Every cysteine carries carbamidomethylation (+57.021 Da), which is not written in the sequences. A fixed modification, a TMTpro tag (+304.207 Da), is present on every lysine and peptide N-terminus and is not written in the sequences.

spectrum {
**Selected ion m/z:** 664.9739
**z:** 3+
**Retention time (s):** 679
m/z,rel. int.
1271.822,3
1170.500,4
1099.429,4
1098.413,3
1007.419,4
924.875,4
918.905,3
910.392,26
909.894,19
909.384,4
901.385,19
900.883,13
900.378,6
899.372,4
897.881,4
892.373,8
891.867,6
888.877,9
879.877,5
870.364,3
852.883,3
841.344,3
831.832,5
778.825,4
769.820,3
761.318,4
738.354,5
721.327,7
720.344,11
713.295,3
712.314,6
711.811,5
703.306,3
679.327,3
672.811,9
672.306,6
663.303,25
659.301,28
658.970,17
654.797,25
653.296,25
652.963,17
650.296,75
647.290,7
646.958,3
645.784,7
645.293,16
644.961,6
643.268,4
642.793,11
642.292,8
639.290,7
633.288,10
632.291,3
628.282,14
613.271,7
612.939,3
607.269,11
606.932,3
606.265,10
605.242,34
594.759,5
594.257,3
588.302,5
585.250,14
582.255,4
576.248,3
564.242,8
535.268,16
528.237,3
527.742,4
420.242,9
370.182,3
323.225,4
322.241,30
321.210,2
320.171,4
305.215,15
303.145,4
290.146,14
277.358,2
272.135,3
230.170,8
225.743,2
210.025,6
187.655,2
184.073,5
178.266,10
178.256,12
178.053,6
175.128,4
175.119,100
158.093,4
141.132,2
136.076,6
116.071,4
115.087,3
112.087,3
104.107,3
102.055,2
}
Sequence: DDDYRGGGDRYEDR, probability 0.99
Formula: C75[13C]7H122N24[15N]2O32; Theoretical neutral mass: 1991.8894 Da; Precursor error: +5.2 ppm; Share of listed intensity explained: 50%; Bonds covered: 7 of 13; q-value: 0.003; From protein: Eukaryotic translation initiation factor 4B (Eif4b, Q8BGD9); Observed mass: 1991.900 Da; Residues the ladder does not order: Y4-D9, Y11-E12
Explained peaks: 102.055 -> Imm-E, 112.087 -> Imm-R-NH3, 136.076 -> Imm-Y, 158.093 -> y1-NH3, 175.119 -> y1, 272.135 -> y2-H2O, 290.146 -> y2, 305.215 -> intact tag, 320.171 -> internal YR, 420.242 -> b1, 535.268 -> b2, 564.242 -> y4-H2O, 582.255 -> y4, 628.282 -> b9 2+, 632.291 -> b3-H2O, 650.296 -> b3, 658.970 -> p-H2O 3+, 659.301 -> p-NH3 3+, 663.303 -> y11-H2O 2+, 672.306 -> y11 2+, 672.811 -> y11 2+ isotope, 720.344 -> y5-H2O, 721.327 -> y5-NH3, 738.354 -> y5, 778.825 -> y13-NH3 2+, 900.883 -> b13-H2O 2+, 901.385 -> b13-NH3 2+, 909.894 -> b13 2+, 910.392 -> b13 2+ isotope, 1007.419 -> y9-NH3

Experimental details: The sample under study is from Mus musculus. Digest: trypsin. Instrument: Orbitrap Fusion Lumos; fragmentation: HCD.